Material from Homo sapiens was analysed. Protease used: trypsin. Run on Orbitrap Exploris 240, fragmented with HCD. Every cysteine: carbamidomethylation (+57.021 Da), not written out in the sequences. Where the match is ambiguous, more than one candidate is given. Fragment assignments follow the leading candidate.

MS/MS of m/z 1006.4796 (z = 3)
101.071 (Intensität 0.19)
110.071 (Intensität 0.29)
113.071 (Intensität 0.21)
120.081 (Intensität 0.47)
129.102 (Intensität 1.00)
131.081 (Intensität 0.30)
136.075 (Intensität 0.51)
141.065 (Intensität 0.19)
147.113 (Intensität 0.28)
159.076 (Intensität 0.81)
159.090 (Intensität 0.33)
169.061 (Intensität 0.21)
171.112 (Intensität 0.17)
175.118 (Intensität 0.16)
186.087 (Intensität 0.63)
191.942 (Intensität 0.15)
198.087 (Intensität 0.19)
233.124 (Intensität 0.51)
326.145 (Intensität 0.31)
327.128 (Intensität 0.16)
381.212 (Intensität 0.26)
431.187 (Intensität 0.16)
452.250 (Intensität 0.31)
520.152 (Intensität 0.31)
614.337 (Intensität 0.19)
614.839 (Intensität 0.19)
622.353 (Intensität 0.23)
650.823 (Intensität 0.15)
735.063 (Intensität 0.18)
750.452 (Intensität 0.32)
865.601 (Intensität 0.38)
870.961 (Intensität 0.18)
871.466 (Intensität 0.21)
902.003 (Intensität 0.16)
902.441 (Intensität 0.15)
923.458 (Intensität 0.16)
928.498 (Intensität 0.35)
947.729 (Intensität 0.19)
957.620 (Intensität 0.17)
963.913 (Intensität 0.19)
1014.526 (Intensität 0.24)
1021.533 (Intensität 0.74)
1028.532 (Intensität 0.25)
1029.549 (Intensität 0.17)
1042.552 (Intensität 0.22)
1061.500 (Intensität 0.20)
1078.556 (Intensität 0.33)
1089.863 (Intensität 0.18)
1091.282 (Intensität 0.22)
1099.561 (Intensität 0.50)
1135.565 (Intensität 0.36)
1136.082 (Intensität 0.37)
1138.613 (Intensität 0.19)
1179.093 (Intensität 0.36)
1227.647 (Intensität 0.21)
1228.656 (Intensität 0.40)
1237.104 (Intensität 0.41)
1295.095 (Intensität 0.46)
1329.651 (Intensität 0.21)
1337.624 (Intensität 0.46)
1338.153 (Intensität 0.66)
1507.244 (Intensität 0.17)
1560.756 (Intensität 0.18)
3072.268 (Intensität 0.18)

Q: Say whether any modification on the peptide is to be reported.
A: Nope.

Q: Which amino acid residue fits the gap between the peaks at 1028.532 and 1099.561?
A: Peak-to-peak difference 71.029; matches alanine (A), residue mass 71.037.

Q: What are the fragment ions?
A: 147.113 [y1], 381.212 [y3], 452.250 [y4], 622.353 [y6], 750.452 [y7], 1028.532 [y9], 1099.561 [y10], 614.337 [y11^2+], 928.498 [y17^2+], 1021.533 [y18^2+], 1179.093 [y21^2+], 1337.624 [y24^2+], 159.076 [b2], 431.187 [b5], 129.102 [y1-H2O], 141.065 [b2-H2O], 198.087 [b3-H2O], 326.145 [b4-H2O], 327.128 [b4-NH3], 131.081 [a2], 171.112 [internal AV], 186.087 [internal GQ], 101.071 [Imm-Q], 120.081 [Imm-F], 136.075 [Imm-Y], 159.090 [Imm-W], 614.839 [y11^2+ M+1]

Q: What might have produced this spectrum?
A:
1. GTGQSDDSDIWDDTALIKAYDKAVASFK, 0.99